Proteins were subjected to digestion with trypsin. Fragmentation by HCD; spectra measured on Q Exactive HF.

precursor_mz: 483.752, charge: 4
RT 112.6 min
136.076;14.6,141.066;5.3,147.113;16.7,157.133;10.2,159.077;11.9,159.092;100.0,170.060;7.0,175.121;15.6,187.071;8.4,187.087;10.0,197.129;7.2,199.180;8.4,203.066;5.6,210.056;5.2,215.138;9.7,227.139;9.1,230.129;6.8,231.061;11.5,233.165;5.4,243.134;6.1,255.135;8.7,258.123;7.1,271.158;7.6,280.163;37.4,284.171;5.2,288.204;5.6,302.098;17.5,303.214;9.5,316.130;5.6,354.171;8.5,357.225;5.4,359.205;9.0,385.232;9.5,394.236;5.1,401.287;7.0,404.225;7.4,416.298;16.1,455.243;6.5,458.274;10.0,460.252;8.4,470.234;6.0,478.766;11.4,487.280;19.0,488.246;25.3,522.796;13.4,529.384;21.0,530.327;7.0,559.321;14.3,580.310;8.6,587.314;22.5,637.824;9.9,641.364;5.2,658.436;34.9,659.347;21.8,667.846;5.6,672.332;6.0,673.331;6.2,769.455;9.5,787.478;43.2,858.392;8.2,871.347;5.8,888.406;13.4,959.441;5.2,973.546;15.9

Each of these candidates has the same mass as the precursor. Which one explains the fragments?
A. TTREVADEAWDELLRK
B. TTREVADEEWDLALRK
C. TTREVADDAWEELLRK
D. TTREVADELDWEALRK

C, peptide TTREVADDAWEELLRK. Series b and y, matched ions: 11 for A, 9 for B, 15 for C and 9 for D.

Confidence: firm, 99%
Ion assignments:
| m/z | ion |
|---|---|
| 159.092 | imm W |
| 488.246 | b4 |
| 587.314 | b5 |
| 529.384 | y4 |
| 487.280 | y7^2 |
| 302.098 | internal-ADD |
| 147.113 | y1 |
| 416.298 | y3 |
| 973.546 | y7 |
| 559.321 | a5 |
| 888.406 | b8 |
| 522.796 | y8^2 |
| 159.077 | internal-AD-CO |
| 231.061 | internal-DD |
| 478.766 | y7-NH3^2 |
| 637.824 | y10^2 |
| 215.138 | internal-EL-CO |
| 385.232 | y6-H2O^2 |
| 769.455 | y6-H2O |
| 303.214 | y2 |
| 359.205 | b3 |
| 580.310 | y9^2 |
| 460.252 | a4 |
| 187.071 | internal-AD |
| 258.123 | internal-AW |
| 230.129 | internal-AW-CO |
| 243.134 | internal-EL |
| 470.234 | b4-H2O |
| 316.130 | internal-WE |
| 203.066 | internal-DD-CO |
| 959.441 | b9 |
| 394.236 | y6^2 |